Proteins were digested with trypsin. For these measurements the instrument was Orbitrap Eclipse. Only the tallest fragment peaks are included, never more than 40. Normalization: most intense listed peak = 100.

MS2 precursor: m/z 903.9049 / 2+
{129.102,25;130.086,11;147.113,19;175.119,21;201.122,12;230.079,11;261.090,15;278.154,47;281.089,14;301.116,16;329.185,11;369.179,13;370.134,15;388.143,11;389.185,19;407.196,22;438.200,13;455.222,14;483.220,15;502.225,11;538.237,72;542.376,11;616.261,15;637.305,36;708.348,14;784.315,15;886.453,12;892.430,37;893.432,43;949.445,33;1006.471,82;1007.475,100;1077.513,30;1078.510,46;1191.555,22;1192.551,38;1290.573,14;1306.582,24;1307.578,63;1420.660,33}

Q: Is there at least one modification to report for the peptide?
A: No, none to report.

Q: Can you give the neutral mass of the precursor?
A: 1805.795 Da; that is (m/z − 1.00728) times 2.

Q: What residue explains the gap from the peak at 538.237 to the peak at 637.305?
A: Gap 99.068: valine (V), residue mass 99.068.

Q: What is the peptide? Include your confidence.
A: AGDGSLDNAGGPSAVMEMK (very strong)

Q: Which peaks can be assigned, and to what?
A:
* 147.113 = y1
* 278.154 = y2
* 407.196 = y3
* 538.237 = y4
* 637.305 = y5
* 708.348 = y6
* 892.430 = y8
* 949.445 = y9
* 1006.471 = y10
* 1077.513 = y11
* 1191.555 = y12
* 1306.582 = y13
* 301.116 = b4
* 388.143 = b5
* 616.261 = b7
* 129.102 = y1-H2O
* 130.086 = y1-NH3
* 389.185 = y3-H2O
* 370.134 = b5-H2O
* 483.220 = b6-H2O
* 784.315 = b9-NH3
* 201.122 = int SL
* 230.079 = int DN
* 261.090 = int ME
* 1007.475 = y10 iso1

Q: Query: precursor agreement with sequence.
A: The error is +1.6 ppm, given a calculated m/z of 903.9035.

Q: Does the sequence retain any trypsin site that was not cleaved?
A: No missed sites.